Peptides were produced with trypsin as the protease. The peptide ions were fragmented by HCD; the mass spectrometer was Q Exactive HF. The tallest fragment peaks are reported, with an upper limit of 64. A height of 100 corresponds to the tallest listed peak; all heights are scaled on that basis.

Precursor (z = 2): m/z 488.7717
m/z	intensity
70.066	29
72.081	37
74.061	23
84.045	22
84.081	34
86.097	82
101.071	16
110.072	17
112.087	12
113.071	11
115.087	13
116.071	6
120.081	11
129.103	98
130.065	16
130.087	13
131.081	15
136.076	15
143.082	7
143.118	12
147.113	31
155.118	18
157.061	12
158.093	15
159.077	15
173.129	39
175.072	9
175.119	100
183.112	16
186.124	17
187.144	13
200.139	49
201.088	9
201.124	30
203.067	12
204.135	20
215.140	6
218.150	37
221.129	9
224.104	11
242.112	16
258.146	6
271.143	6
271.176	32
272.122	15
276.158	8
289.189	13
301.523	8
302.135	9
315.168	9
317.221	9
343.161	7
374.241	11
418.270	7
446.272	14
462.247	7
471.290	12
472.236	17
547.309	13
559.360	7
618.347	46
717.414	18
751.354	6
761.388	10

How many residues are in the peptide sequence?
Residues: 10.

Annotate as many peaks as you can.
- y1 +K, 147.113
- y2 +G, 204.135
- y3 +I, 317.221
- y4 +T, 418.270
- y5 +E, 547.309
- y6 +A, 618.347
- y7 +V, 717.414
- b2 +AS, 159.077
- y1-H2O, 129.103
- y1-NH3, 130.087
- y2-H2O, 186.124
- b3-H2O, 242.112
- a2, 131.081
- internal AET, 302.135
- imm. V, 72.081
- imm. T, 74.061
- imm. E-H2O, 84.045
- imm. K-NH3, 84.081
- imm. L/I, 86.097

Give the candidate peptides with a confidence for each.
ASTVAETIGK
Chance of being right: 99%
Alternatives: nothing close

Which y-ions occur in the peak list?
y1, y2, y3, y4, y5, y6 and y7.